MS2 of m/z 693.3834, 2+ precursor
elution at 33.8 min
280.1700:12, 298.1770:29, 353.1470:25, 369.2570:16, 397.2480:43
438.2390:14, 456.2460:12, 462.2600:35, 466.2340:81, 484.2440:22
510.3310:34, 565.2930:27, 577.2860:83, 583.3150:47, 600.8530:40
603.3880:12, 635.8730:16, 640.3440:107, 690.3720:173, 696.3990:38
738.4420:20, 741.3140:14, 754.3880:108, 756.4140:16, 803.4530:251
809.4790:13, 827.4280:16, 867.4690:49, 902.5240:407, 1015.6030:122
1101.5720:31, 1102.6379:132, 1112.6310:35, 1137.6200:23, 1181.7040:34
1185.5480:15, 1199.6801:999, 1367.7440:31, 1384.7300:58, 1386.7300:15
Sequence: DAPSIVILDSVEK
Chance of being right: 99%
PTMs: none | Bonds covered: 9 of 12 | Cleavage: one end was not made by the enzyme | Residues whose order the peaks leave open: S10-K13
Peak identities:
int. PSI: 298.1770
b4-H2O: 353.1470
int. PSIV: 397.2480
a5: 456.2460
y4: 462.2600
b5-H2O: 466.2340
b5: 484.2440
int. PSIVI: 510.3310
b6-H2O: 565.2930
y5: 577.2860
b6: 583.3150
y12++: 635.8730
y6: 690.3720
b7: 696.3990
y7: 803.4530
b8: 809.4790
y8: 902.5240
y9: 1015.6030
y10: 1102.6379
y11-H2O: 1181.7040
y11: 1199.6801

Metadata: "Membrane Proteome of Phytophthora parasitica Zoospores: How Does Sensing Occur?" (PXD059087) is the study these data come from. The sample analysed here came from Phytophthora nicotianae. The sample: material: zoospore flagella membrane fraction; time: zoospore stage; medium: V8 liquid medium, then 2% water agar for 7 days, zoospores released in water; extract: membrane-enriched (Mem-PER), SDS-PAGE gel band in-gel tryptic digest. The protease used was trypsin. Spectra were acquired on timsTOF Pro.